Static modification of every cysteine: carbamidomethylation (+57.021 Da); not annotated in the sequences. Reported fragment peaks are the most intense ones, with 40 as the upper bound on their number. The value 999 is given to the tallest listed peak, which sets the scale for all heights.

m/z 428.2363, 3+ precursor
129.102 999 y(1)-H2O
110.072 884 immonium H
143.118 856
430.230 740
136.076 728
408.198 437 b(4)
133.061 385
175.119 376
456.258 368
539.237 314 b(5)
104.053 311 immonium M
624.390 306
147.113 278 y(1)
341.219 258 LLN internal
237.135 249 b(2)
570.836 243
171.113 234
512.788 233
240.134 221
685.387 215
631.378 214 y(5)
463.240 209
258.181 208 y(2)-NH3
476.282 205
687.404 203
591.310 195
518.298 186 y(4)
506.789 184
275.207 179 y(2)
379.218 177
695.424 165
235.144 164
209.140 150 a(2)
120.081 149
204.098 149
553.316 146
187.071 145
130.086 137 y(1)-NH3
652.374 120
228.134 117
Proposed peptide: HVNGMLLNEKK
Match confidence: 0.99
Mods: none | Chemical formula: C55H95N17O16S | Error: +0.6 ppm | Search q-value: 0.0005 | Species: Neurospora crassa | Observed mass: 1281.687 Da

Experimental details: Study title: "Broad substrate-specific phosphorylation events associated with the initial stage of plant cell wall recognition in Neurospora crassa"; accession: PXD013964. Derived from Neurospora crassa. The digesting enzyme was trypsin. Instrument | Q Exactive.